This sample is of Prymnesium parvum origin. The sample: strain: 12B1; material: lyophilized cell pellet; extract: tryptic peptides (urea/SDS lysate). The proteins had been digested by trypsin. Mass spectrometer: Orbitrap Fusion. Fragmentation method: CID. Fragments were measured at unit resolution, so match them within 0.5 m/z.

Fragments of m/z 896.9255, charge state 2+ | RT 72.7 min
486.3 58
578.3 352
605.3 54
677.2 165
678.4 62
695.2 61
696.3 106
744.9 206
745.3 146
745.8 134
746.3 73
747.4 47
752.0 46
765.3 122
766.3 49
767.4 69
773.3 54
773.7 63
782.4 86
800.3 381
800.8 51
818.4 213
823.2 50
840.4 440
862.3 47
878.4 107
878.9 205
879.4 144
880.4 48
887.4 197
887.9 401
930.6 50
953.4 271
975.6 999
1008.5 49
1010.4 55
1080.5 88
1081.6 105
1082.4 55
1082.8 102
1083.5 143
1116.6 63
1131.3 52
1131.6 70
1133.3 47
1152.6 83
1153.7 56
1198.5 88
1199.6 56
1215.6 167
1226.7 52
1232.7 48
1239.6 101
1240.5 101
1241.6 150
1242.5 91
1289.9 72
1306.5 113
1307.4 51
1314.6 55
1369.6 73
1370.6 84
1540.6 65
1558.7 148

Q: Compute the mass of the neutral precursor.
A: By the relation M = (m/z − 1.00728) × 2, M is 1791.836 Da.

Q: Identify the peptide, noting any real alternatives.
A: WSETGTGVPLSC[+57.0215]VNTGK (99%)

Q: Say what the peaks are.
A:
- 975.6: y9
- 887.9: precursor-H2O++
- 800.3: b8-H2O
- 818.4: b8
- 1215.6: y12-NH3
- 765.3: y7
- 878.4: y8
- 696.3: y14++
- 1131.6: y11
- 486.3: b4-H2O
- 1010.4: b10-H2O
- 766.3: y7 isotope
- 1232.7: y12

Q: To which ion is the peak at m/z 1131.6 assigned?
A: Peak at m/z 1131.6, assigned y11: the last 11 residues (GVPLSCVNTGK), charge 1+.

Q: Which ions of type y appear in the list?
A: y7, y8, y9, y11, y12 and y14.